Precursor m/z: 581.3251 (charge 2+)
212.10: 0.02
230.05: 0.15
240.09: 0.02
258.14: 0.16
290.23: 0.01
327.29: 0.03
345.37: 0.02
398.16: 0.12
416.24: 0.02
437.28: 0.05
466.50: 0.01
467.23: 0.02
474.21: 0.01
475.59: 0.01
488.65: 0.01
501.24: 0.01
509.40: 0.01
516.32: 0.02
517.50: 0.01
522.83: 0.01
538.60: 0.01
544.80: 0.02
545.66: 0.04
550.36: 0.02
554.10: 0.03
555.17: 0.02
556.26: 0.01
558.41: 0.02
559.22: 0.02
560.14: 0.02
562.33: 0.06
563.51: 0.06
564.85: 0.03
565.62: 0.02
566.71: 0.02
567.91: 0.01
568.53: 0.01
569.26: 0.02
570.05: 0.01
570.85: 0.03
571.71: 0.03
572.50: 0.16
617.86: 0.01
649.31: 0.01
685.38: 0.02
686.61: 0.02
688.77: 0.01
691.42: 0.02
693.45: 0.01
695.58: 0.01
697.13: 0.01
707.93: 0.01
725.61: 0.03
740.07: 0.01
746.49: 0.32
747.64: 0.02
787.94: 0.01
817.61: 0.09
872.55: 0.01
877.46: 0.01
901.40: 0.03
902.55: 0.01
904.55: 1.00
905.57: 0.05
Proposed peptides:
#1 [Carbamidomethyl]-SISAPVIFDR, probability 70%
Peaks accounted for: 230.05 a2, 258.14 b2, 327.29 b3-H2O, 345.37 b3, 398.16 b4-H2O, 416.24 b4, 437.28 y3, 550.36 y4, 572.50 precursor-H2O 2+, 725.61 b7, 746.49 y6, 747.64 y6 M+1, 817.61 y7, 904.55 y8, 905.57 y8 M+1

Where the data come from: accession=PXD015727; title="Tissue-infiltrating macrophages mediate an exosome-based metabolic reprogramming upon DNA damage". Taxon: Mus musculus. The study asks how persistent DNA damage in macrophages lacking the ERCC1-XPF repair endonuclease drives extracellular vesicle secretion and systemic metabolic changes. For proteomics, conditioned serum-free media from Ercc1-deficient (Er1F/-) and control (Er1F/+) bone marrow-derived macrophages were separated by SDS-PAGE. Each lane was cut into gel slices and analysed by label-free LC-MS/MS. Experimental condition: run type: fraction series; material: bone marrow-derived macrophage conditioned medium; medium: serum-free medium; time: 24 hours culture; extract: SDS-PAGE gel slices, in-gel trypsin digest. Proteins were proteolysed with trypsin. Spectrometer: LTQ Orbitrap. Fragment masses are of low resolution, good to about 0.5 m/z.